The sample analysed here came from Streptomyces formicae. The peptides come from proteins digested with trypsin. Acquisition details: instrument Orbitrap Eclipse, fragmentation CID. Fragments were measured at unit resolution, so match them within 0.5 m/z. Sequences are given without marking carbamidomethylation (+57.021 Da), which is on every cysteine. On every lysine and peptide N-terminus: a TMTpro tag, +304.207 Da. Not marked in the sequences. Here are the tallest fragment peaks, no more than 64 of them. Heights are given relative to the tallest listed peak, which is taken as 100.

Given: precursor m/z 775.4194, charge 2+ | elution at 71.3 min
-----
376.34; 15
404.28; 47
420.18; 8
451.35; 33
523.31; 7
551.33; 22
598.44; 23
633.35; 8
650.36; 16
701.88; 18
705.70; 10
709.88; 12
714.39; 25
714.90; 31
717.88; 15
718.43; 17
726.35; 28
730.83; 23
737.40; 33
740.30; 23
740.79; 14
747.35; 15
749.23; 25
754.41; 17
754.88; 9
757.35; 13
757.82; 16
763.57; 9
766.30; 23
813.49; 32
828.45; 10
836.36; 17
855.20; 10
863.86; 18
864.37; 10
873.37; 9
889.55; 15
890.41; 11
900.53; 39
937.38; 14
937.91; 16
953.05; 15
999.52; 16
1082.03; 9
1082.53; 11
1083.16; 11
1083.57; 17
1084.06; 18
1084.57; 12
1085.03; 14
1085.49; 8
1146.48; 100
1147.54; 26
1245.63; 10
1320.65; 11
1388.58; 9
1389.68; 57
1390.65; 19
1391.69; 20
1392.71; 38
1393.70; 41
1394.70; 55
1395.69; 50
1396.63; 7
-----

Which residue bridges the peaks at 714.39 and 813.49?
gap=99.10; residue=valine (V); residue mass=99.07

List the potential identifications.
VFYVSPGGTYR - very high

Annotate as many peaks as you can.
650.36: y6
737.40: y7
836.36: y8
999.52: y9
1146.48: y10
404.28: b1
551.33: b2
714.39: b3
813.49: b4
900.53: b5
633.35: y6-NH3
376.34: a1
523.31: a2
1083.57: a8
766.30: p-H2O²⁺
1147.54: y10 M+1